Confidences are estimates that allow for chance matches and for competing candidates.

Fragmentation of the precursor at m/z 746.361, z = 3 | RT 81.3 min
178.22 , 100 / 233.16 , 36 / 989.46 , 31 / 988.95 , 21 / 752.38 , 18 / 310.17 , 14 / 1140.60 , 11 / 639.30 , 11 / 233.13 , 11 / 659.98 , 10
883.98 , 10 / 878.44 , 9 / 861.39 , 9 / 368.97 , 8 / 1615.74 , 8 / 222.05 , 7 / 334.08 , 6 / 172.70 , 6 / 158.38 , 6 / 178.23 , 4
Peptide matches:
1) FIPYTEEFSEK[GG]LEAEYK [90%]
Modified residues: a diglycine remnant of ubiquitin on K11; Molecular formula: C104H149N21O34; Monoisotopic mass: 2236.0576 Da; Bond coverage: 5 of 16; Source protein: SEC23-interacting protein (SEC23IP, Q9Y6Y8); Position in protein: 355-371; Organism: Homo sapiens; Residues whose order the peaks leave open: F1-I2, P3-T5, E6-K11, E13-E15, Y16-K17
Fragment assignments: 310.17 [y2+], 639.30 [y5+], 752.38 [y6+], 1615.74 [y12+], 988.95 [y15++], 233.16 [a2+]

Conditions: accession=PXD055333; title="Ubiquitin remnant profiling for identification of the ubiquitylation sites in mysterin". The specimen is from Homo sapiens. Protein cleavage by trypsin. Peptides were fragmented with HCD and the spectra were recorded on Orbitrap Fusion Lumos.